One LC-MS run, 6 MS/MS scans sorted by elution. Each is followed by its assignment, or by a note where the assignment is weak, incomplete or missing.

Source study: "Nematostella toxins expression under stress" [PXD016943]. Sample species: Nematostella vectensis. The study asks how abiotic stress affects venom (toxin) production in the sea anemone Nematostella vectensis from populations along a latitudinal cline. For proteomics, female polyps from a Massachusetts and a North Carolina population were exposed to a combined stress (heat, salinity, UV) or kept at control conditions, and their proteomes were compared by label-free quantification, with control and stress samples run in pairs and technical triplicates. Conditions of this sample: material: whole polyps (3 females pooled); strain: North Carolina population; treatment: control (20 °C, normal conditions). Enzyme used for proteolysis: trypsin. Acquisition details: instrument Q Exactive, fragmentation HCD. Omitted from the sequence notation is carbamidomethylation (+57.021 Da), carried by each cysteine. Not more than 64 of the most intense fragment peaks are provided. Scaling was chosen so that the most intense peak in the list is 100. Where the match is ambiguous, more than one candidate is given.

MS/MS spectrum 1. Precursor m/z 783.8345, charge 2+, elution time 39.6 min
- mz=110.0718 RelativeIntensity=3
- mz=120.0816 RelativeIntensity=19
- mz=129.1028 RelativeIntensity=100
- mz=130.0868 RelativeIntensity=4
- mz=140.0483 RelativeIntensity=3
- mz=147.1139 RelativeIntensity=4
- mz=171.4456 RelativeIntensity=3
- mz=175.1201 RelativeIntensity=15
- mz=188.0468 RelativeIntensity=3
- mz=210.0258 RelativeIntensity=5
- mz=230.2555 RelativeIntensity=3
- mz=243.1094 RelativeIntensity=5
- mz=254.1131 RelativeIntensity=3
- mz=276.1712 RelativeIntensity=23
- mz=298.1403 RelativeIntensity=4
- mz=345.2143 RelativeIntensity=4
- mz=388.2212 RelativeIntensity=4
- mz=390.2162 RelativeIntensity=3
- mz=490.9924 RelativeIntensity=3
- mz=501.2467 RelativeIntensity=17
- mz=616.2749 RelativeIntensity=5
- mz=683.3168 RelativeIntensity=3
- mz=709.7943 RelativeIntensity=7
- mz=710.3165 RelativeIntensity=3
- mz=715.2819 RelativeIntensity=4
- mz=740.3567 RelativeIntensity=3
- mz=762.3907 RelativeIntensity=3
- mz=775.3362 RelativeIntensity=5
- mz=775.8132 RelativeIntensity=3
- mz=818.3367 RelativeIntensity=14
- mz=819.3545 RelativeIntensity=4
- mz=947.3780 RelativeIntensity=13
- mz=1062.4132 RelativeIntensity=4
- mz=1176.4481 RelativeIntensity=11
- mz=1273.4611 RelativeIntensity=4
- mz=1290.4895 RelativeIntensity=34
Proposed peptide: FKNNDESDDYYR isolated at M+1, probability 99%
Labelled peaks:
- mz=110.0718 RelativeIntensity=3 annotation=unknown
- mz=120.0816 RelativeIntensity=19 annotation=immonium F
- mz=129.1028 RelativeIntensity=100 annotation=unknown
- mz=130.0868 RelativeIntensity=4 annotation=unknown
- mz=140.0483 RelativeIntensity=3 annotation=unknown
- mz=147.1139 RelativeIntensity=4 annotation=unknown
- mz=171.4456 RelativeIntensity=3 annotation=unknown
- mz=175.1201 RelativeIntensity=15 annotation=y1
- mz=188.0468 RelativeIntensity=3 annotation=unknown
- mz=210.0258 RelativeIntensity=5 annotation=unknown
- mz=230.2555 RelativeIntensity=3 annotation=unknown
- mz=243.1094 RelativeIntensity=5 annotation=unknown
- mz=254.1131 RelativeIntensity=3 annotation=unknown
- mz=276.1712 RelativeIntensity=23 annotation=b2
- mz=298.1403 RelativeIntensity=4 annotation=unknown
- mz=345.2143 RelativeIntensity=4 annotation=unknown
- mz=388.2212 RelativeIntensity=4 annotation=unknown
- mz=390.2162 RelativeIntensity=3 annotation=b3
- mz=490.9924 RelativeIntensity=3 annotation=unknown
- mz=501.2467 RelativeIntensity=17 annotation=y3
- mz=616.2749 RelativeIntensity=5 annotation=y4
- mz=683.3168 RelativeIntensity=3 annotation=unknown
- mz=709.7943 RelativeIntensity=7 annotation=y11^2
- mz=710.3165 RelativeIntensity=3 annotation=unknown
- mz=715.2819 RelativeIntensity=4 annotation=unknown
- mz=740.3567 RelativeIntensity=3 annotation=unknown
- mz=762.3907 RelativeIntensity=3 annotation=unknown
- mz=775.3362 RelativeIntensity=5 annotation=unknown
- mz=775.8132 RelativeIntensity=3 annotation=unknown
- mz=818.3367 RelativeIntensity=14 annotation=y6
- mz=819.3545 RelativeIntensity=4 annotation=unknown
- mz=947.3780 RelativeIntensity=13 annotation=y7
- mz=1062.4132 RelativeIntensity=4 annotation=y8
- mz=1176.4481 RelativeIntensity=11 annotation=y9
- mz=1273.4611 RelativeIntensity=4 annotation=y10-NH3
- mz=1290.4895 RelativeIntensity=34 annotation=y10

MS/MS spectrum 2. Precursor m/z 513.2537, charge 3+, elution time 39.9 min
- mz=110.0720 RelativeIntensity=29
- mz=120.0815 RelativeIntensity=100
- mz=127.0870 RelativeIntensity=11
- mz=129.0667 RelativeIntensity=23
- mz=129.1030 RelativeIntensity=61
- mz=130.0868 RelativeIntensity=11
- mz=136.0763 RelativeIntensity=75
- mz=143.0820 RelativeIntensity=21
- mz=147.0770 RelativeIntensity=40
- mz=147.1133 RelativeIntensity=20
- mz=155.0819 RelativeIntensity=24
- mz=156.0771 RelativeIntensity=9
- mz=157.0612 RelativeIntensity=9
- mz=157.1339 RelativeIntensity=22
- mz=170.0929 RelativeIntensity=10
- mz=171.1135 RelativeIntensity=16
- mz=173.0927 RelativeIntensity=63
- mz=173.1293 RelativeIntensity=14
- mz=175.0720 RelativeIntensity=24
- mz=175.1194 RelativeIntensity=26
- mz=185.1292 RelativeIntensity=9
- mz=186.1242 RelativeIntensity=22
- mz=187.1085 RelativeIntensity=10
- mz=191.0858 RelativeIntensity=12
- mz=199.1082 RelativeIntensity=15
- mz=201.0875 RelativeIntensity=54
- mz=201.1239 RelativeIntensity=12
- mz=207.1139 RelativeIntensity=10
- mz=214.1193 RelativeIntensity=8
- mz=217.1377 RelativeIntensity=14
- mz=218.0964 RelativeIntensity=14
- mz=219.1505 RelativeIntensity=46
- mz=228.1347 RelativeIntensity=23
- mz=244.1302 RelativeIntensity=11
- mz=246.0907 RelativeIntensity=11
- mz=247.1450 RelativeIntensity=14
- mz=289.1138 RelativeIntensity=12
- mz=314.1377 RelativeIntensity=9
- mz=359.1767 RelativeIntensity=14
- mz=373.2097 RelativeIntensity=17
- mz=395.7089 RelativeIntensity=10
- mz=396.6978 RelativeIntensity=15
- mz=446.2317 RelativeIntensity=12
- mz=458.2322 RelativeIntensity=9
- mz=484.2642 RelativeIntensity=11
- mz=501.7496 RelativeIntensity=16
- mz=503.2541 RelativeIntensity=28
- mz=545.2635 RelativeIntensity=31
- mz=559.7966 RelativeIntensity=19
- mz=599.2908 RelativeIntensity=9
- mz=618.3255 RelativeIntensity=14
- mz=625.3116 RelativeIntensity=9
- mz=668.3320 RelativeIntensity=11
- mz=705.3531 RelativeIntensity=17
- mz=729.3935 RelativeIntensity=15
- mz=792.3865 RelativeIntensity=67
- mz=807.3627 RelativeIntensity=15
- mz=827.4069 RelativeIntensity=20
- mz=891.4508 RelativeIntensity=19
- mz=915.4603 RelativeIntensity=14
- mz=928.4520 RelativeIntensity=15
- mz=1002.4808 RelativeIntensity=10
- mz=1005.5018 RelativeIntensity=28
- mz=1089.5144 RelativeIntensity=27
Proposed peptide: AEFVSSGEAERPEK isolated at M+2, probability 99%
Labelled peaks:
- mz=110.0720 RelativeIntensity=29 annotation=unknown
- mz=120.0815 RelativeIntensity=100 annotation=immonium F
- mz=127.0870 RelativeIntensity=11 annotation=unknown
- mz=129.0667 RelativeIntensity=23 annotation=unknown
- mz=129.1030 RelativeIntensity=61 annotation=y1-H2O
- mz=130.0868 RelativeIntensity=11 annotation=y1-NH3
- mz=136.0763 RelativeIntensity=75 annotation=unknown
- mz=143.0820 RelativeIntensity=21 annotation=unknown
- mz=147.0770 RelativeIntensity=40 annotation=unknown
- mz=147.1133 RelativeIntensity=20 annotation=y1
- mz=155.0819 RelativeIntensity=24 annotation=unknown
- mz=156.0771 RelativeIntensity=9 annotation=unknown
- mz=157.0612 RelativeIntensity=9 annotation=unknown
- mz=157.1339 RelativeIntensity=22 annotation=unknown
- mz=170.0929 RelativeIntensity=10 annotation=unknown
- mz=171.1135 RelativeIntensity=16 annotation=unknown
- mz=173.0927 RelativeIntensity=63 annotation=a2
- mz=173.1293 RelativeIntensity=14 annotation=unknown
- mz=175.0720 RelativeIntensity=24 annotation=unknown
- mz=175.1194 RelativeIntensity=26 annotation=unknown
- mz=185.1292 RelativeIntensity=9 annotation=unknown
- mz=186.1242 RelativeIntensity=22 annotation=unknown
- mz=187.1085 RelativeIntensity=10 annotation=y3^2
- mz=191.0858 RelativeIntensity=12 annotation=unknown
- mz=199.1082 RelativeIntensity=15 annotation=unknown
- mz=201.0875 RelativeIntensity=54 annotation=b2
- mz=201.1239 RelativeIntensity=12 annotation=unknown
- mz=207.1139 RelativeIntensity=10 annotation=unknown
- mz=214.1193 RelativeIntensity=8 annotation=unknown
- mz=217.1377 RelativeIntensity=14 annotation=unknown
- mz=218.0964 RelativeIntensity=14 annotation=unknown
- mz=219.1505 RelativeIntensity=46 annotation=unknown
- mz=228.1347 RelativeIntensity=23 annotation=unknown
- mz=244.1302 RelativeIntensity=11 annotation=unknown
- mz=246.0907 RelativeIntensity=11 annotation=unknown
- mz=247.1450 RelativeIntensity=14 annotation=unknown
- mz=289.1138 RelativeIntensity=12 annotation=unknown
- mz=314.1377 RelativeIntensity=9 annotation=unknown
- mz=359.1767 RelativeIntensity=14 annotation=unknown
- mz=373.2097 RelativeIntensity=17 annotation=y3
- mz=395.7089 RelativeIntensity=10 annotation=unknown
- mz=396.6978 RelativeIntensity=15 annotation=unknown
- mz=446.2317 RelativeIntensity=12 annotation=unknown
- mz=458.2322 RelativeIntensity=9 annotation=y8^2
- mz=484.2642 RelativeIntensity=11 annotation=unknown
- mz=501.7496 RelativeIntensity=16 annotation=y9^2
- mz=503.2541 RelativeIntensity=28 annotation=unknown
- mz=545.2635 RelativeIntensity=31 annotation=y10^2
- mz=559.7966 RelativeIntensity=19 annotation=unknown
- mz=599.2908 RelativeIntensity=9 annotation=unknown
- mz=618.3255 RelativeIntensity=14 annotation=unknown
- mz=625.3116 RelativeIntensity=9 annotation=unknown
- mz=668.3320 RelativeIntensity=11 annotation=y12^2
- mz=705.3531 RelativeIntensity=17 annotation=unknown
- mz=729.3935 RelativeIntensity=15 annotation=y6
- mz=792.3865 RelativeIntensity=67 annotation=unknown
- mz=807.3627 RelativeIntensity=15 annotation=b8
- mz=827.4069 RelativeIntensity=20 annotation=unknown
- mz=891.4508 RelativeIntensity=19 annotation=unknown
- mz=915.4603 RelativeIntensity=14 annotation=y8
- mz=928.4520 RelativeIntensity=15 annotation=unknown
- mz=1002.4808 RelativeIntensity=10 annotation=y9
- mz=1005.5018 RelativeIntensity=28 annotation=unknown
- mz=1089.5144 RelativeIntensity=27 annotation=y10

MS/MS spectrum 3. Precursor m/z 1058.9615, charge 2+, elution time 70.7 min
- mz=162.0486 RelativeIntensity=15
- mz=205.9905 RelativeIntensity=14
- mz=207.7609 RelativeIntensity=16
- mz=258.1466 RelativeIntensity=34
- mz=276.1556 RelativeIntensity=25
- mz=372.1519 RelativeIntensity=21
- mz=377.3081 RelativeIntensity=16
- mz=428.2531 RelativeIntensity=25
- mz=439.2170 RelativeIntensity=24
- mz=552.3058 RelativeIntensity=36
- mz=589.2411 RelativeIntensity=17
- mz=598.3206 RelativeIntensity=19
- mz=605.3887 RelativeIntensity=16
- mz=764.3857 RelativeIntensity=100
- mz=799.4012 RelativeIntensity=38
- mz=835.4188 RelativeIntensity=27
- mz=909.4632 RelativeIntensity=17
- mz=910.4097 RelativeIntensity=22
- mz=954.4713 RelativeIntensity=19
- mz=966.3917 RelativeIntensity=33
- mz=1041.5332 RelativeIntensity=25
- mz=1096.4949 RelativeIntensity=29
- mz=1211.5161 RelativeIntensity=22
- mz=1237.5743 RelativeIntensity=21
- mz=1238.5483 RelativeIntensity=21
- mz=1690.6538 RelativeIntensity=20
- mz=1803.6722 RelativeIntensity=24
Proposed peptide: ALKDGECMDTCAPDLYEK isolated at M+1, probability 99%
Labelled peaks:
- mz=162.0486 RelativeIntensity=15 annotation=unknown
- mz=205.9905 RelativeIntensity=14 annotation=unknown
- mz=207.7609 RelativeIntensity=16 annotation=unknown
- mz=258.1466 RelativeIntensity=34 annotation=y2-H2O
- mz=276.1556 RelativeIntensity=25 annotation=y2
- mz=372.1519 RelativeIntensity=21 annotation=unknown
- mz=377.3081 RelativeIntensity=16 annotation=unknown
- mz=428.2531 RelativeIntensity=25 annotation=b4
- mz=439.2170 RelativeIntensity=24 annotation=y3
- mz=552.3058 RelativeIntensity=36 annotation=y4
- mz=589.2411 RelativeIntensity=17 annotation=unknown
- mz=598.3206 RelativeIntensity=19 annotation=unknown
- mz=605.3887 RelativeIntensity=16 annotation=unknown
- mz=764.3857 RelativeIntensity=100 annotation=y6
- mz=799.4012 RelativeIntensity=38 annotation=unknown
- mz=835.4188 RelativeIntensity=27 annotation=y7
- mz=909.4632 RelativeIntensity=17 annotation=unknown
- mz=910.4097 RelativeIntensity=22 annotation=unknown
- mz=954.4713 RelativeIntensity=19 annotation=unknown
- mz=966.3917 RelativeIntensity=33 annotation=y16^2
- mz=1041.5332 RelativeIntensity=25 annotation=unknown
- mz=1096.4949 RelativeIntensity=29 annotation=y9
- mz=1211.5161 RelativeIntensity=22 annotation=y10
- mz=1237.5743 RelativeIntensity=21 annotation=unknown
- mz=1238.5483 RelativeIntensity=21 annotation=unknown
- mz=1690.6538 RelativeIntensity=20 annotation=unknown
- mz=1803.6722 RelativeIntensity=24 annotation=y15

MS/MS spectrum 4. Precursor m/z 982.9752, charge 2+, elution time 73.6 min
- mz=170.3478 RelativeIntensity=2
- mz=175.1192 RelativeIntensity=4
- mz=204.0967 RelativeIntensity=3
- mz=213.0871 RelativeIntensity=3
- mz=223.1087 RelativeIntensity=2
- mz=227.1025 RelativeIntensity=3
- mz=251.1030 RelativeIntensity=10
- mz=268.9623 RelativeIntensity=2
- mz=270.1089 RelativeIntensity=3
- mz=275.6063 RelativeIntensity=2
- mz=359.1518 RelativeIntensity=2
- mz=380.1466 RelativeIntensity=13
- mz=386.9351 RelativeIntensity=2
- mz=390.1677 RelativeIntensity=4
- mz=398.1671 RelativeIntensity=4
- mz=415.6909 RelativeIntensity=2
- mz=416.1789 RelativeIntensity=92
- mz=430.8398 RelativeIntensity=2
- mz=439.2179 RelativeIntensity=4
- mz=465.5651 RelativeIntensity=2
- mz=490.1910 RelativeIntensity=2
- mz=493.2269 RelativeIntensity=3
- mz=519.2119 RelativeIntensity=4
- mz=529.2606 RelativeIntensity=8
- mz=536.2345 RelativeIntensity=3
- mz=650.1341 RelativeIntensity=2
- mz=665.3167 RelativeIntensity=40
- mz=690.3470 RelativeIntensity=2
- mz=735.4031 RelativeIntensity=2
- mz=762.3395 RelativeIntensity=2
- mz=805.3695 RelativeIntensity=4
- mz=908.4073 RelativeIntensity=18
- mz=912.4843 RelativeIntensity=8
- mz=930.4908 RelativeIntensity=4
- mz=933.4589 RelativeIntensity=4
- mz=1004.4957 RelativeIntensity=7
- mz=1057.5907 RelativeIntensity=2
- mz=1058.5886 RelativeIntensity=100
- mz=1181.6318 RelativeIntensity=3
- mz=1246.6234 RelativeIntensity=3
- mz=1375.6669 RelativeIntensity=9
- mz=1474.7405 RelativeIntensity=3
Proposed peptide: AGETMVELEAKDEVASER isolated at M+1, probability 90%
Labelled peaks:
- mz=170.3478 RelativeIntensity=2 annotation=unknown
- mz=175.1192 RelativeIntensity=4 annotation=y1
- mz=204.0967 RelativeIntensity=3 annotation=unknown
- mz=213.0871 RelativeIntensity=3 annotation=unknown
- mz=223.1087 RelativeIntensity=2 annotation=unknown
- mz=227.1025 RelativeIntensity=3 annotation=unknown
- mz=251.1030 RelativeIntensity=10 annotation=unknown
- mz=268.9623 RelativeIntensity=2 annotation=unknown
- mz=270.1089 RelativeIntensity=3 annotation=unknown
- mz=275.6063 RelativeIntensity=2 annotation=unknown
- mz=359.1518 RelativeIntensity=2 annotation=b4
- mz=380.1466 RelativeIntensity=13 annotation=unknown
- mz=386.9351 RelativeIntensity=2 annotation=unknown
- mz=390.1677 RelativeIntensity=4 annotation=unknown
- mz=398.1671 RelativeIntensity=4 annotation=unknown
- mz=415.6909 RelativeIntensity=2 annotation=unknown
- mz=416.1789 RelativeIntensity=92 annotation=unknown
- mz=430.8398 RelativeIntensity=2 annotation=unknown
- mz=439.2179 RelativeIntensity=4 annotation=unknown
- mz=465.5651 RelativeIntensity=2 annotation=unknown
- mz=490.1910 RelativeIntensity=2 annotation=b5
- mz=493.2269 RelativeIntensity=3 annotation=unknown
- mz=519.2119 RelativeIntensity=4 annotation=unknown
- mz=529.2606 RelativeIntensity=8 annotation=unknown
- mz=536.2345 RelativeIntensity=3 annotation=unknown
- mz=650.1341 RelativeIntensity=2 annotation=unknown
- mz=665.3167 RelativeIntensity=40 annotation=unknown
- mz=690.3470 RelativeIntensity=2 annotation=y6
- mz=735.4031 RelativeIntensity=2 annotation=unknown
- mz=762.3395 RelativeIntensity=2 annotation=unknown
- mz=805.3695 RelativeIntensity=4 annotation=y7
- mz=908.4073 RelativeIntensity=18 annotation=unknown
- mz=912.4843 RelativeIntensity=8 annotation=unknown
- mz=930.4908 RelativeIntensity=4 annotation=unknown
- mz=933.4589 RelativeIntensity=4 annotation=y8
- mz=1004.4957 RelativeIntensity=7 annotation=y9
- mz=1057.5907 RelativeIntensity=2 annotation=unknown
- mz=1058.5886 RelativeIntensity=100 annotation=unknown
- mz=1181.6318 RelativeIntensity=3 annotation=unknown
- mz=1246.6234 RelativeIntensity=3 annotation=y11
- mz=1375.6669 RelativeIntensity=9 annotation=y12
- mz=1474.7405 RelativeIntensity=3 annotation=y13

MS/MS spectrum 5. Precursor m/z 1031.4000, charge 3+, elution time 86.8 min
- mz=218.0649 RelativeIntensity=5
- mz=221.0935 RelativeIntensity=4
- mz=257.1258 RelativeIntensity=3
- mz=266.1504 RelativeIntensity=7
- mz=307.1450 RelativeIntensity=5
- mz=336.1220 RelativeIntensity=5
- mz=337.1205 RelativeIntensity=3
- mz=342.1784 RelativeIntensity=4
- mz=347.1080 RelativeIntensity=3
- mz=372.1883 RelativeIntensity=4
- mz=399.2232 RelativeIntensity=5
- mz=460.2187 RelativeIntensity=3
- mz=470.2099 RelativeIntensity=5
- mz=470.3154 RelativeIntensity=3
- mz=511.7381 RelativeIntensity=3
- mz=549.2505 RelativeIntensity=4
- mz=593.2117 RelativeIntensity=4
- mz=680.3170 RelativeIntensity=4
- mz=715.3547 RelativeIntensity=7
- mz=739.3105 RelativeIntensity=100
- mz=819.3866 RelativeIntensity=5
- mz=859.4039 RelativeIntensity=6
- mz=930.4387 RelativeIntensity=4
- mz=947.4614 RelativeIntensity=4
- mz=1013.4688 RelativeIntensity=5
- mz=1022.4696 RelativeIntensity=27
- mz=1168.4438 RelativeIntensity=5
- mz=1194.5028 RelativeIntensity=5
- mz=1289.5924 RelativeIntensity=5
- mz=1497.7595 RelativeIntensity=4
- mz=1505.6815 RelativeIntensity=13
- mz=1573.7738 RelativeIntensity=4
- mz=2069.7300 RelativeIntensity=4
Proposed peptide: EGYTGDQCEQCADGYYGDPSVPGDYCK isolated at M+1, probability 60%
Labelled peaks:
- mz=218.0649 RelativeIntensity=5 annotation=unknown
- mz=221.0935 RelativeIntensity=4 annotation=GY internal
- mz=257.1258 RelativeIntensity=3 annotation=unknown
- mz=266.1504 RelativeIntensity=7 annotation=unknown
- mz=307.1450 RelativeIntensity=5 annotation=y2
- mz=336.1220 RelativeIntensity=5 annotation=DGY internal
- mz=337.1205 RelativeIntensity=3 annotation=unknown
- mz=342.1784 RelativeIntensity=4 annotation=unknown
- mz=347.1080 RelativeIntensity=3 annotation=unknown
- mz=372.1883 RelativeIntensity=4 annotation=unknown
- mz=399.2232 RelativeIntensity=5 annotation=unknown
- mz=460.2187 RelativeIntensity=3 annotation=unknown
- mz=470.2099 RelativeIntensity=5 annotation=y3
- mz=470.3154 RelativeIntensity=3 annotation=unknown
- mz=511.7381 RelativeIntensity=3 annotation=y9^2
- mz=549.2505 RelativeIntensity=4 annotation=unknown
- mz=593.2117 RelativeIntensity=4 annotation=unknown
- mz=680.3170 RelativeIntensity=4 annotation=unknown
- mz=715.3547 RelativeIntensity=7 annotation=unknown
- mz=739.3105 RelativeIntensity=100 annotation=y6
- mz=819.3866 RelativeIntensity=5 annotation=unknown
- mz=859.4039 RelativeIntensity=6 annotation=unknown
- mz=930.4387 RelativeIntensity=4 annotation=unknown
- mz=947.4614 RelativeIntensity=4 annotation=unknown
- mz=1013.4688 RelativeIntensity=5 annotation=unknown
- mz=1022.4696 RelativeIntensity=27 annotation=y9
- mz=1168.4438 RelativeIntensity=5 annotation=unknown
- mz=1194.5028 RelativeIntensity=5 annotation=unknown
- mz=1289.5924 RelativeIntensity=5 annotation=unknown
- mz=1497.7595 RelativeIntensity=4 annotation=unknown
- mz=1505.6815 RelativeIntensity=13 annotation=unknown
- mz=1573.7738 RelativeIntensity=4 annotation=unknown
- mz=2069.7300 RelativeIntensity=4 annotation=b18

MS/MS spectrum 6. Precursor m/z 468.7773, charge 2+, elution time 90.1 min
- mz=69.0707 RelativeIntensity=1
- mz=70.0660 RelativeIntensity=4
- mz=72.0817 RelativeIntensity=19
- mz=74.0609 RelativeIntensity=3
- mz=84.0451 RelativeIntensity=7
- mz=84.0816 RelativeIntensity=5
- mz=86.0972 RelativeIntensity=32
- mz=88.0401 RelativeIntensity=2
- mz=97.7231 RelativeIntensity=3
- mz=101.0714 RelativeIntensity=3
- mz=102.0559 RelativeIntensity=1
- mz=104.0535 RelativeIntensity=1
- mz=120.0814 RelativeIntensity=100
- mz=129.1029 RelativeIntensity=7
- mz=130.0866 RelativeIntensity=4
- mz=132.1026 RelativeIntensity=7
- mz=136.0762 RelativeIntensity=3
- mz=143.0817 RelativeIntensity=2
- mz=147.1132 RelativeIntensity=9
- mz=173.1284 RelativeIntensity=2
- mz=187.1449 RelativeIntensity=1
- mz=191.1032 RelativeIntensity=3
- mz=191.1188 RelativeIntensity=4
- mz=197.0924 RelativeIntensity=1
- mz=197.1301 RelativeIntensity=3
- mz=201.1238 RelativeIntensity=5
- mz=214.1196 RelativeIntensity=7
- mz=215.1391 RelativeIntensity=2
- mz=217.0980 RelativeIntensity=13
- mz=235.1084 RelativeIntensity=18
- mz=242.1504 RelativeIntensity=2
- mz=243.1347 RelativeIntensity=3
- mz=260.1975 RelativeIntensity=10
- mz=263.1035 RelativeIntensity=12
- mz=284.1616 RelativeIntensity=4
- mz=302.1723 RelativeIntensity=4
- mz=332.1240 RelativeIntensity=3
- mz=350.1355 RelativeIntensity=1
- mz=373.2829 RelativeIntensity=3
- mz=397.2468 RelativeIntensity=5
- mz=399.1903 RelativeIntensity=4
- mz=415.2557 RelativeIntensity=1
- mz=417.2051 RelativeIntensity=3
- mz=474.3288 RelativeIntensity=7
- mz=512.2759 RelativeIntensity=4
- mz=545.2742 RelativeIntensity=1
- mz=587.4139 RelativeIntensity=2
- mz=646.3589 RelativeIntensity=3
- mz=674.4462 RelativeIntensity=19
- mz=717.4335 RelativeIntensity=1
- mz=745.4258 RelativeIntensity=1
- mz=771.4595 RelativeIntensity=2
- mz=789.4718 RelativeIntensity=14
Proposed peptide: FDSLTILK, probability 99%
Labelled peaks:
- mz=69.0707 RelativeIntensity=1 annotation=unknown
- mz=70.0660 RelativeIntensity=4 annotation=unknown
- mz=72.0817 RelativeIntensity=19 annotation=unknown
- mz=74.0609 RelativeIntensity=3 annotation=immonium T
- mz=84.0451 RelativeIntensity=7 annotation=unknown
- mz=84.0816 RelativeIntensity=5 annotation=immonium K-NH3
- mz=86.0972 RelativeIntensity=32 annotation=immonium L/I
- mz=88.0401 RelativeIntensity=2 annotation=immonium D
- mz=97.7231 RelativeIntensity=3 annotation=unknown
- mz=101.0714 RelativeIntensity=3 annotation=unknown
- mz=102.0559 RelativeIntensity=1 annotation=unknown
- mz=104.0535 RelativeIntensity=1 annotation=unknown
- mz=120.0814 RelativeIntensity=100 annotation=immonium F
- mz=129.1029 RelativeIntensity=7 annotation=y1-H2O
- mz=130.0866 RelativeIntensity=4 annotation=y1-NH3
- mz=132.1026 RelativeIntensity=7 annotation=unknown
- mz=136.0762 RelativeIntensity=3 annotation=unknown
- mz=143.0817 RelativeIntensity=2 annotation=unknown
- mz=147.1132 RelativeIntensity=9 annotation=y1
- mz=173.1284 RelativeIntensity=2 annotation=SL-CO internal
- mz=187.1449 RelativeIntensity=1 annotation=LT-CO internal
- mz=191.1032 RelativeIntensity=3 annotation=unknown
- mz=191.1188 RelativeIntensity=4 annotation=unknown
- mz=197.0924 RelativeIntensity=1 annotation=unknown
- mz=197.1301 RelativeIntensity=3 annotation=LT-H2O internal
- mz=201.1238 RelativeIntensity=5 annotation=SL internal
- mz=214.1196 RelativeIntensity=7 annotation=unknown
- mz=215.1391 RelativeIntensity=2 annotation=LT internal
- mz=217.0980 RelativeIntensity=13 annotation=unknown
- mz=235.1084 RelativeIntensity=18 annotation=a2
- mz=242.1504 RelativeIntensity=2 annotation=unknown
- mz=243.1347 RelativeIntensity=3 annotation=unknown
- mz=260.1975 RelativeIntensity=10 annotation=y2
- mz=263.1035 RelativeIntensity=12 annotation=b2
- mz=284.1616 RelativeIntensity=4 annotation=SLT-H2O internal
- mz=302.1723 RelativeIntensity=4 annotation=SLT internal
- mz=332.1240 RelativeIntensity=3 annotation=b3-H2O
- mz=350.1355 RelativeIntensity=1 annotation=b3
- mz=373.2829 RelativeIntensity=3 annotation=y3
- mz=397.2468 RelativeIntensity=5 annotation=unknown
- mz=399.1903 RelativeIntensity=4 annotation=unknown
- mz=415.2557 RelativeIntensity=1 annotation=SLTI internal
- mz=417.2051 RelativeIntensity=3 annotation=unknown
- mz=474.3288 RelativeIntensity=7 annotation=y4
- mz=512.2759 RelativeIntensity=4 annotation=unknown
- mz=545.2742 RelativeIntensity=1 annotation=unknown
- mz=587.4139 RelativeIntensity=2 annotation=y5
- mz=646.3589 RelativeIntensity=3 annotation=unknown
- mz=674.4462 RelativeIntensity=19 annotation=y6
- mz=717.4335 RelativeIntensity=1 annotation=unknown
- mz=745.4258 RelativeIntensity=1 annotation=unknown
- mz=771.4595 RelativeIntensity=2 annotation=y7-H2O
- mz=789.4718 RelativeIntensity=14 annotation=y7